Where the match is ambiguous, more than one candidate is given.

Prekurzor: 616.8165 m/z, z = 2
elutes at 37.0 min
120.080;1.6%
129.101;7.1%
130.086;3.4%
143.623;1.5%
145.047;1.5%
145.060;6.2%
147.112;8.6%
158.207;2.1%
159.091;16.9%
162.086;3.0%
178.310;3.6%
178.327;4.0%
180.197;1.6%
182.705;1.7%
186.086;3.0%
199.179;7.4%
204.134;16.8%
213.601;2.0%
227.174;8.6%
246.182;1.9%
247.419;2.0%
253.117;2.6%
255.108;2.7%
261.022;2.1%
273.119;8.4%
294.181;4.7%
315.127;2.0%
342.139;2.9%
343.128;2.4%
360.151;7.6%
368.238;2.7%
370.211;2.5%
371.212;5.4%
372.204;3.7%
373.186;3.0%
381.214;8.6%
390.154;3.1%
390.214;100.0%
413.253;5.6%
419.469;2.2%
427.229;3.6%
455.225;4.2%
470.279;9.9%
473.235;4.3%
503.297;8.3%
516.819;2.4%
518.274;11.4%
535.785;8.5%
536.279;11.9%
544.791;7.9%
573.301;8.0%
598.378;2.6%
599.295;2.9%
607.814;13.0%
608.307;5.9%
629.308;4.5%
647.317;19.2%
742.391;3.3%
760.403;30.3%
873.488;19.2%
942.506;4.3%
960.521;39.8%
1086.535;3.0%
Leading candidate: SGQSLIEHSFK
Match confidence: high
Monoisotopic mass: 1231.6197 Da
Intensity explained: 56%
Cleavages seen: 10 of 10
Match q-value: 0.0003
Observed mass: 1231.618 Da
Stretches of unproven order: none
Fragment matches: {"120.08": "imm(F)", "129.10": "y1-H2O+", "130.09": "y1-NH3+", "145.06": "b2+", "147.11": "y1+", "186.09": "int GQ", "199.18": "int LI-CO", "227.17": "int LI", "255.11": "b3-H2O+", "273.12": "b3+", "294.18": "y2+", "342.14": "b4-H2O+", "343.13": "b4-NH3+", "360.15": "b4+", "381.21": "y3+", "455.23": "b5-H2O+", "473.24": "b5+", "518.27": "y4+", "535.79": "y9-H2O++", "536.28": "y9-NH3++", "544.79": "y9++", "573.30": "y10++", "607.81": "p-H2O++", "608.31": "p-NH3++", "629.31": "y5-H2O+", "647.32": "y5+", "742.39": "y6-H2O+", "760.40": "y6+", "873.49": "y7+", "942.51": "y8-H2O+", "960.52": "y8+", "1086.54": "b10+"}

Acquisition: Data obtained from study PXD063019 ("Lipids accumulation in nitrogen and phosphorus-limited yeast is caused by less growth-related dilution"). The study's record names Yarrowia lipolytica and Rhodotorula toruloides. Experimental condition: strain: IFO0880; material: cells; method: label-free data-dependent acquisition, Orbitrap Fusion Lumos. Enzyme: trypsin. The experiment used HCD for fragmentation.